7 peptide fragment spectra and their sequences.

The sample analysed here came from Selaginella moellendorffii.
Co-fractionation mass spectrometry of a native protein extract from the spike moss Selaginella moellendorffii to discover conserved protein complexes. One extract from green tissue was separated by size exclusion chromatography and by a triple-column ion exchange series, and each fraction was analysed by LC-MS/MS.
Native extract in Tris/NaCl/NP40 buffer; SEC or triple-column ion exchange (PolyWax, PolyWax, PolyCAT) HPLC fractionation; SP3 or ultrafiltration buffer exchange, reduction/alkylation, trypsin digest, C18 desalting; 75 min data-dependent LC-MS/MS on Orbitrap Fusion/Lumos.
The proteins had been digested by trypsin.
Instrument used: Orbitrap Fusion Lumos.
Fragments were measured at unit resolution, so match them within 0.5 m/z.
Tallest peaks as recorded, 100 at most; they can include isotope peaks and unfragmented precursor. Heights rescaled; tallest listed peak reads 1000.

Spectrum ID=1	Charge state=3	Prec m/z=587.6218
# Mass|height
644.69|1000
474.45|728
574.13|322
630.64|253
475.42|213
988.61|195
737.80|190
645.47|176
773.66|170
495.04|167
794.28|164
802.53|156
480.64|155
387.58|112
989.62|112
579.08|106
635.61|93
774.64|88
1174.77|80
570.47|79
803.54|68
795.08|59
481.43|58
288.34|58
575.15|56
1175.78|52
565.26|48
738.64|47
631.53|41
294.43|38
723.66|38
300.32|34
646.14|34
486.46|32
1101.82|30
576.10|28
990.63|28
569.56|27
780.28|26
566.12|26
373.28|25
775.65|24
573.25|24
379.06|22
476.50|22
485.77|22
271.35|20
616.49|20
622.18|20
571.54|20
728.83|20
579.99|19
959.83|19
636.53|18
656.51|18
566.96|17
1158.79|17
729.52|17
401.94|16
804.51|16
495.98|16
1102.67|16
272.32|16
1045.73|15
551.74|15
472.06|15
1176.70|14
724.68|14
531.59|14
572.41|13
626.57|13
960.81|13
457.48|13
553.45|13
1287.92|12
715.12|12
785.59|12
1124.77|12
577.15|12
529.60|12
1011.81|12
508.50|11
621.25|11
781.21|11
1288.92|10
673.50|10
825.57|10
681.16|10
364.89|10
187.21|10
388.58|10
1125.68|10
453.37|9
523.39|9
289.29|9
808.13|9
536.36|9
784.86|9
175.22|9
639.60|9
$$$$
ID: SDHIYGEWWLWIR (very high, 99%)
Peak labels: 288.34 (y2+), 474.45 (y3+), 294.43 (y4++), 773.66 (y5+), 387.58 (y5++), 480.64 (y6++), 780.28 (y11++), 802.53 (b7+), 988.61 (b8+), 495.04 (b8++), 1174.77 (b9+), 644.69 (b10++), 737.80 (b11++), 794.28 (b12++), 271.35 (y2-NH3+), 569.56 (y4-H2O+), 570.47 (y4-NH3+), 646.14 (y9-H2O++), 579.08 (b9-H2O++), 635.61 (b10-H2O++), 475.42 (y3+ 13C), 571.54 (y4-NH3+ 13C), 774.64 (y5+ 13C), 803.54 (b7+ 13C), 989.62 (b8+ 13C), 1175.78 (b9+ 13C)

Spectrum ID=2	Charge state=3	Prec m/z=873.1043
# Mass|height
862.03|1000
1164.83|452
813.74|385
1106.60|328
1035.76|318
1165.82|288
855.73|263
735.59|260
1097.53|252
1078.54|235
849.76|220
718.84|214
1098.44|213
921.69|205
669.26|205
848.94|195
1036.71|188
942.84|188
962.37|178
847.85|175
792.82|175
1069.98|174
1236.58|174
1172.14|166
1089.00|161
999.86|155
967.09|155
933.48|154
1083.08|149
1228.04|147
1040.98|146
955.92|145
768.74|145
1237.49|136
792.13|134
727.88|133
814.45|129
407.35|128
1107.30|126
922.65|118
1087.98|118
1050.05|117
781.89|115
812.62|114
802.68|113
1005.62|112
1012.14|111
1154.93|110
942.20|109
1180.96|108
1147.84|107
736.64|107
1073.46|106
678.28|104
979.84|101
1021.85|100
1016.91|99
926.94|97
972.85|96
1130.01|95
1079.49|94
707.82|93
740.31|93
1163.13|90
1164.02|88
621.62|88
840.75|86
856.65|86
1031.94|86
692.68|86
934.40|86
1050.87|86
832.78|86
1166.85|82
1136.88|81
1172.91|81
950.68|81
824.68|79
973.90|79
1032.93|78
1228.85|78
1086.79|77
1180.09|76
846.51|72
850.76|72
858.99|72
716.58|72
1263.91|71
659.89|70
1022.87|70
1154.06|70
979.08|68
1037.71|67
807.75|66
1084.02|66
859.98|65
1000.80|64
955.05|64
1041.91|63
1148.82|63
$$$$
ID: EEGFPRPLLDLSVENWNTIMEK (very high, 99%)
Peak labels: 407.35 (y3+), 621.62 (y5+), 735.59 (y6+), 921.69 (y7+), 1035.76 (y8+), 1164.83 (y9+), 1263.91 (y10+), 846.51 (y14++), 1078.54 (y18++), 716.58 (b6+), 813.74 (b7+), 678.28 (b12++), 727.88 (b13++), 792.13 (b14++), 942.20 (b16++), 736.64 (y6+ 13C), 922.65 (y7+ 13C), 1036.71 (y8+ 13C), 1165.82 (y9+ 13C)

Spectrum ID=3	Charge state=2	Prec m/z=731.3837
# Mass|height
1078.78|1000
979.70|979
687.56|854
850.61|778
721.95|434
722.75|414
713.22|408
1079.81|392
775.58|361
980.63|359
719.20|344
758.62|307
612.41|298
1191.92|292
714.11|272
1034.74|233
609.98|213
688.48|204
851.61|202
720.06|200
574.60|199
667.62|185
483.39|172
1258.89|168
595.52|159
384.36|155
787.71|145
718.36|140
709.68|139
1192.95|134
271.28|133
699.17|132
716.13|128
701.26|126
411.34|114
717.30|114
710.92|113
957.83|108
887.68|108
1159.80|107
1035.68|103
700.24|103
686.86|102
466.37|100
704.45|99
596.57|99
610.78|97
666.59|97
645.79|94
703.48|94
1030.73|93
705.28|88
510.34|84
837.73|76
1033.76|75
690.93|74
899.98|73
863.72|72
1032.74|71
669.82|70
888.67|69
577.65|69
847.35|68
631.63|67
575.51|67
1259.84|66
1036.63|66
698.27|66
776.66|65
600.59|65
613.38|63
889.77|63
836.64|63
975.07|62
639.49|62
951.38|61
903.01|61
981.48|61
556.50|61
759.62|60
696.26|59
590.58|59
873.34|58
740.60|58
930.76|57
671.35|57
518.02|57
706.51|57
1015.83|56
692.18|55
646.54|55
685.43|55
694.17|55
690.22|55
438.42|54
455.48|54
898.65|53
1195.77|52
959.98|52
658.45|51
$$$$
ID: GNVIVEYPGTEVGK (very high, 99%)
Peak labels: 590.58 (y6+), 687.56 (y7+), 850.61 (y8+), 979.70 (y9+), 1078.78 (y10+), 1191.92 (y11+), 271.28 (b3+), 384.36 (b4+), 483.39 (b5+), 612.41 (b6+), 775.58 (b7+), 1030.73 (b10+), 1159.80 (b11+), 1258.89 (b12+), 466.37 (b5-NH3+), 595.52 (b6-NH3+), 455.48 (a5+), 721.95 (prec-H2O++), 613.38 (b6+ 13C), 688.48 (y7+ 13C), 776.66 (b7+ 13C), 851.61 (y8+ 13C), 980.63 (y9+ 13C), 1079.81 (y10+ 13C), 1192.95 (y11+ 13C), 1259.84 (b12+ 13C)

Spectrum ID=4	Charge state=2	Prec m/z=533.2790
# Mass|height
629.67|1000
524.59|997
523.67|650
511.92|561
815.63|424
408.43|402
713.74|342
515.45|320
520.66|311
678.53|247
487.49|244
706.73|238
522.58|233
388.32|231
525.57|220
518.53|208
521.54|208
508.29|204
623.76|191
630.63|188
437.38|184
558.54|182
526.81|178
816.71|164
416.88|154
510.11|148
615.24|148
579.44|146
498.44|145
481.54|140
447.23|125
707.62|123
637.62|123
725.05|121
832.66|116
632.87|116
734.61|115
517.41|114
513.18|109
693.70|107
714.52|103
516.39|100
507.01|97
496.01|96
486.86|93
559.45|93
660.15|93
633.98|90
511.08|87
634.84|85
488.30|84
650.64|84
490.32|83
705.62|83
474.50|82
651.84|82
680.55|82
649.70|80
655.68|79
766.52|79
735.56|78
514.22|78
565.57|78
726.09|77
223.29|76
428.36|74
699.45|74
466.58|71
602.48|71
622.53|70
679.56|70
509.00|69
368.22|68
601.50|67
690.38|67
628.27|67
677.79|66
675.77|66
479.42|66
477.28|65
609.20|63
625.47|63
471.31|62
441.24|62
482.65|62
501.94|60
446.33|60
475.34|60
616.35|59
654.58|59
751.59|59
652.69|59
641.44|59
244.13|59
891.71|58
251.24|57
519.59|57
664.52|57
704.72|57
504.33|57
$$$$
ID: SYWAAVNVR (very high, 98%)
Peak labels: 388.32 (y3+), 487.49 (y4+), 558.54 (y5+), 629.67 (y6+), 815.63 (y7+), 408.43 (y7++), 251.24 (b2+), 437.38 (b3+), 579.44 (b5+), 678.53 (b6+), 891.71 (b8+), 223.29 (a2+), 524.59 (prec-H2O++), 488.30 (y4+ 13C), 630.63 (y6+ 13C), 679.56 (b6+ 13C), 816.71 (y7+ 13C)

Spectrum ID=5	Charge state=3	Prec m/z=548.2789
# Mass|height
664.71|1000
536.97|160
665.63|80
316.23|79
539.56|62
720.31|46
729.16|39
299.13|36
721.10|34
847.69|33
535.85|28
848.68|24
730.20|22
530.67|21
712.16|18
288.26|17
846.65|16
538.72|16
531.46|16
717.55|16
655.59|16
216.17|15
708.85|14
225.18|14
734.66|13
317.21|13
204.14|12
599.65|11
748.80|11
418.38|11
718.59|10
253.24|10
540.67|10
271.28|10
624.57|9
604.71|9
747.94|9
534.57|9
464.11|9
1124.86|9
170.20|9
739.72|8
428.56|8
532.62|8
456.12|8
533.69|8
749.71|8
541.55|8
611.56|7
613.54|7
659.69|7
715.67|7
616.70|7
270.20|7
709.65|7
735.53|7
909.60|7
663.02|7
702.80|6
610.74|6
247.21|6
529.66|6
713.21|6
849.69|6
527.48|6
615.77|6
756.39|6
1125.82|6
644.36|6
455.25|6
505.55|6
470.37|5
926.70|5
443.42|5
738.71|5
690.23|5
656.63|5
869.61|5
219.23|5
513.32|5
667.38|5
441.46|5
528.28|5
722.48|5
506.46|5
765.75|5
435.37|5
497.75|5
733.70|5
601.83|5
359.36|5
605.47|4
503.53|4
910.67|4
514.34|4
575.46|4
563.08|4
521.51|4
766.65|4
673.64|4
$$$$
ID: WEPDRIEWLVDGK (very high, 99%)
Peak labels: 664.71 (y11++), 729.16 (y12++), 316.23 (b2+)

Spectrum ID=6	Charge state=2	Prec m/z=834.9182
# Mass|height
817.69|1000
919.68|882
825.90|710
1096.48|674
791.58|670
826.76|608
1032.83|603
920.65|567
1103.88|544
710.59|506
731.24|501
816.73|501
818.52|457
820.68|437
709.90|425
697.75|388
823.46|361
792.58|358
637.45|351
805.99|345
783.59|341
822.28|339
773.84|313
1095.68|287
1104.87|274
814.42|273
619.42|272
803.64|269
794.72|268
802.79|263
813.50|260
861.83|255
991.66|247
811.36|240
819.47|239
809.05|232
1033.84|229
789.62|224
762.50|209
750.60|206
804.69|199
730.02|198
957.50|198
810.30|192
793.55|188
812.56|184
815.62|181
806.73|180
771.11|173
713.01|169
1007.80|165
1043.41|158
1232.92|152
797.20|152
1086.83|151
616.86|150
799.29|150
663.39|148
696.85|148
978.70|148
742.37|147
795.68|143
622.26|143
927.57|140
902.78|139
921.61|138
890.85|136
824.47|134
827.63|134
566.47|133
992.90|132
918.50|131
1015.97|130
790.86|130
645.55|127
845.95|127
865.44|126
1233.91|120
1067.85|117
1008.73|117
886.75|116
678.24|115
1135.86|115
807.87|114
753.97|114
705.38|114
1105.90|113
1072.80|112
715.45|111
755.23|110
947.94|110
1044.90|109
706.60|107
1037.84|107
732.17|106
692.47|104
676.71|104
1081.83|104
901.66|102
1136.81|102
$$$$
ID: SYWEAIKEQGSSGVK (very high, 99%)
Peak labels: 791.58 (y8+), 919.68 (y9+), 1032.83 (y10+), 1103.88 (y11+), 566.47 (b4+), 637.45 (b5+), 750.60 (b6+), 901.66 (y9-H2O+), 619.42 (b5-H2O+), 825.90 (prec-H2O++), 792.58 (y8+ 13C), 920.65 (y9+ 13C), 1033.84 (y10+ 13C), 1104.87 (y11+ 13C)

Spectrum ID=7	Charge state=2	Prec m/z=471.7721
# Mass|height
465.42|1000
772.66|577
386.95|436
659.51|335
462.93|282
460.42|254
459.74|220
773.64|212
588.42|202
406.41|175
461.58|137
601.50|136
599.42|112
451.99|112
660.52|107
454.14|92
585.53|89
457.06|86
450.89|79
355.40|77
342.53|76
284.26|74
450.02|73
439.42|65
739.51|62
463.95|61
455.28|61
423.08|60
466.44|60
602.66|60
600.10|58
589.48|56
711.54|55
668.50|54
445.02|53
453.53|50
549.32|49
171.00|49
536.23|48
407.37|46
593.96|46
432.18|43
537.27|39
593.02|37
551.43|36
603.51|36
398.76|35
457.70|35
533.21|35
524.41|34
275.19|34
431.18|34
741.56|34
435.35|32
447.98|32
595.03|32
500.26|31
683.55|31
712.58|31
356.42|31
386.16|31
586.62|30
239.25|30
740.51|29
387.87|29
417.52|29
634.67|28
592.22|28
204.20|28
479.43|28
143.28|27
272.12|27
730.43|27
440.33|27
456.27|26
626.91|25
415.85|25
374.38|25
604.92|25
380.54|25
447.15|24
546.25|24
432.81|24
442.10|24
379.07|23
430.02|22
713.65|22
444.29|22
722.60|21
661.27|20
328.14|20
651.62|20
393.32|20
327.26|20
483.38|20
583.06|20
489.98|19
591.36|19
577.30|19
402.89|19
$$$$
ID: AVLAQNAAGK (very high, 99%)
Peak labels: 204.20 (y2+), 460.42 (y5+), 588.42 (y6+), 659.51 (y7+), 772.66 (y8+), 386.95 (y8++), 284.26 (b3+), 355.40 (b4+), 483.38 (b5+), 668.50 (b7+), 739.51 (b8+), 465.42 (b5-H2O+), 143.28 (a2+), 462.93 (prec-H2O++), 589.48 (y6+ 13C), 660.52 (y7+ 13C), 740.51 (b8+ 13C), 773.64 (y8+ 13C)